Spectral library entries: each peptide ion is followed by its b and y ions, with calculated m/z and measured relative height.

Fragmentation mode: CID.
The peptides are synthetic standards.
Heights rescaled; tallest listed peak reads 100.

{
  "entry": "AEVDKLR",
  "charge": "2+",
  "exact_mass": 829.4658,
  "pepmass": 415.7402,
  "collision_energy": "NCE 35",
  "masses": [175.119,201.087,266.166,272.142,288.203,300.155,315.700,380.222,531.325,543.277,630.393,656.361,759.436],
  "heights": [12,68,1,2,14,6,98,35,60,3,100,6,2],
  "annotation": ["y1+","b2+","y4++","b5++","y2+","b3+","y5++","y6++","y4+","b5+","y5+","b6+","y6+"]
}

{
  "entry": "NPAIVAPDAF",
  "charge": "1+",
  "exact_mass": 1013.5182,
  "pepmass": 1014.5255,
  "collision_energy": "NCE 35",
  "masses": [396.224,449.203,495.293,520.240,566.330,619.309,663.382,732.393,778.409,803.430,849.446,900.483],
  "heights": [15,22,35,26,100,14,2,6,4,3,68,10],
  "annotation": ["b4+","y4+","b5+","y5+","b6+","y6+","b7+","y7+","b8+","y8+","b9+","y9+"]
}

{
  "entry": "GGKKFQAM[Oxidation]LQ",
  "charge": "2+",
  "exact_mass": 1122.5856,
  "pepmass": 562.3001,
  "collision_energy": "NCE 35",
  "masses": [243.145,260.160,371.240,407.196,432.723,441.231,478.233,489.266,505.279,518.309,533.789,606.292,646.367,717.404,753.360,864.440,881.455,977.524],
  "heights": [7,32,7,11,14,4,39,100,18,32,21,7,36,29,18,39,14,39],
  "annotation": ["b3+","y2+","b4+","y3+","b8++","y7++","y4+","b9++","y8++","b5+","y9++","y5+","b6+","b7+","y6+","b8+","y7+","b9+"]
}

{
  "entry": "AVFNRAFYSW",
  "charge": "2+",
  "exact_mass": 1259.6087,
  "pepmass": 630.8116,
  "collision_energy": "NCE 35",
  "masses": [205.097,292.129,318.181,455.193,472.225,485.251,528.767,545.759,588.325,595.293,602.261,659.362,673.298,806.431,829.399,943.442,969.494,1056.526,1090.510],
  "heights": [30,63,1,58,1,4,21,37,14,1,19,25,8,100,3,6,94,59,13],
  "annotation": ["y1+","y2+","b3+","y3+","y7++","b8++","b9++","y8++","b5+","y9++","y4+","b6+","y5+","b7+","y6+","y7+","b8+","b9+","y8+"]
}

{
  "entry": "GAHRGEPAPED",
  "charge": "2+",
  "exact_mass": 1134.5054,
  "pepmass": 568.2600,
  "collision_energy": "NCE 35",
  "masses": [263.087,360.140,388.694,422.226,431.177,437.220,479.247,501.741,504.231,528.230,608.290,705.343,714.294,776.380,870.395,873.433],
  "heights": [2,60,3,3,4,12,3,62,15,24,36,3,2,100,4,5],
  "annotation": ["y2+","y3+","b8++","b4+","y4+","b9++","b5+","b10++","y9++","y5+","b6+","b7+","y7+","b8+","y8+","b9+"]
}

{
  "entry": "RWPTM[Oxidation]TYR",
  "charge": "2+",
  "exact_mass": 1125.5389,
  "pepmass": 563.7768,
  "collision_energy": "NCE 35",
  "masses": [175.119,338.182,343.188,344.160,392.687,395.189,439.230,476.721,485.726,541.288,688.324,784.366,789.371,952.435,970.445],
  "heights": [19,12,33,2,2,10,5,7,5,50,12,55,26,64,100],
  "annotation": ["y1+","y2+","b2+","y5++","y6++","b6++","y3+","b7++","y7++","b4+","b5+","y6+","b6+","b7+","y7+"]
}

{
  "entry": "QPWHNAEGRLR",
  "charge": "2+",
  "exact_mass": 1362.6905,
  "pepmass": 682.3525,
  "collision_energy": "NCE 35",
  "masses": [226.119,288.203,408.228,412.198,432.193,444.304,460.704,476.757,501.326,549.257,569.797,595.297,618.323,630.368,663.300,701.405,734.337,815.448,863.379,952.507,1076.502,1138.586,1189.586,1235.639],
  "heights": [1,5,2,4,2,2,2,21,33,4,100,46,11,10,2,5,2,9,8,10,3,9,14,2],
  "annotation": ["b2+","y2+","y7++","b3+","b7++","y3+","b8++","y8++","y4+","b4+","y9++","b10++","y10++","y5+","b5+","y6+","b6+","y7+","b7+","y8+","b9+","y9+","b10+","y10+"]
}

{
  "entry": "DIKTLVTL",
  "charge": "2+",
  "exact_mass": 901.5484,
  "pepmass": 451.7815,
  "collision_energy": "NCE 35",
  "masses": [132.102,229.118,233.150,286.176,332.218,337.726,357.213,386.234,394.268,445.302,458.261,546.350,571.345,670.413,674.445,771.461],
  "heights": [8,24,79,1,20,5,6,28,2,4,2,14,24,100,81,73],
  "annotation": ["y1+","b2+","y2+","b5++","y3+","y6++","b3+","b7++","y7++","y4+","b4+","y5+","b5+","b6+","y6+","b7+"]
}

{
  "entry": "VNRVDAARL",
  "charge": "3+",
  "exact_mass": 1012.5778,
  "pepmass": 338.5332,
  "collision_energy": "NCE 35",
  "masses": [185.614,214.119,215.642,235.148,273.156,288.203,292.661,322.690,359.240,370.220,400.741,430.277,441.749,457.762,469.288,545.304],
  "heights": [1,2,4,2,1,3,8,4,7,2,13,11,2,100,1,7],
  "annotation": ["b3++","b2+","y4++","b4++","y5++","y2+","b5++","y6++","y3+","b3+","y7++","y4+","b8++","y8++","b4+","y5+"]
}

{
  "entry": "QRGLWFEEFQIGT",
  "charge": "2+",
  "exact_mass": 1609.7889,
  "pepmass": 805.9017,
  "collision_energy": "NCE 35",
  "masses": [285.167,290.171,418.230,455.272,565.298,597.291,641.352,661.320,694.341,717.862,741.872,746.373,788.420,823.383,917.463,970.452,1046.505,1156.531,1193.574,1321.632,1326.636,1434.716],
  "heights": [1,2,4,7,8,10,27,60,4,100,2,59,98,4,11,7,16,3,14,19,2,2],
  "annotation": ["b2+","y3+","y4+","b4+","y5+","b9++","b5+","b10++","y6+","b11++","y12++","b12++","b6+","y7+","b7+","y8+","b8+","y9+","b9+","b10+","y11+","b11+"]
}

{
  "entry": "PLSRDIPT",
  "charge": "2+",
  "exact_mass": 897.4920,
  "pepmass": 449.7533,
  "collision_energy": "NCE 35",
  "masses": [211.144,217.118,285.156,330.202,341.698,390.224,401.227,569.304,682.388,688.362,801.446],
  "heights": [7,60,3,9,10,51,2,16,100,30,5],
  "annotation": ["b2+","y2+","b5++","y3+","b6++","b7++","y7++","b5+","b6+","y6+","y7+"]
}

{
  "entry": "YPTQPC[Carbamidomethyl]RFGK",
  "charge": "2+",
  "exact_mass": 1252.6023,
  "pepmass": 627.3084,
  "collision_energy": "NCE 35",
  "masses": [261.123,351.203,362.171,382.697,446.727,452.211,490.230,497.250,507.304,525.745,545.777,554.256,587.282,667.334,747.313,764.387,892.446,903.414,993.493,1050.483,1090.546,1107.504],
  "heights": [5,3,5,5,4,1,16,16,3,2,51,5,4,2,7,100,12,3,16,3,2,4],
  "annotation": ["b2+","y3+","b3+","y6++","y7++","b7++","b4+","y8++","y4+","b8++","y9++","b9++","b5+","y5+","b6+","y6+","y7+","b7+","y8+","b8+","y9+","b9+"]
}

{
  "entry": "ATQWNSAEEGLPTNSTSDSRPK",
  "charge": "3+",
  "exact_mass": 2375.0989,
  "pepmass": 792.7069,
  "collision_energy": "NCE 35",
  "masses": [301.151,439.222,487.230,595.294,601.273,602.326,651.836,680.347,688.305,689.358,744.868,759.342,809.389,844.908,888.385,945.445,1017.427,1038.485,1102.514,1187.533,1189.581],
  "heights": [2,3,8,34,3,1,4,9,2,2,11,2,16,24,22,63,3,100,20,4,3],
  "annotation": ["b3+","y8++","b4+","y11++","b5+","y5+","y12++","y13++","b6+","y6+","y14++","b7+","y15++","y16++","b8+","y18++","b9+","y19++","y20++","b11+","y11+"]
}

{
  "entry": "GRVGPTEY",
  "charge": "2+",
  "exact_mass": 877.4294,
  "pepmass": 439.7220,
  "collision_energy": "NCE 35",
  "masses": [182.081,214.130,311.124,313.198,349.185,370.220,412.171,509.224,566.246,568.320,665.314,697.363],
  "heights": [45,7,7,3,23,6,3,6,3,23,13,100],
  "annotation": ["y1+","b2+","y2+","b3+","b7++","b4+","y3+","y4+","y5+","b6+","y6+","b7+"]
}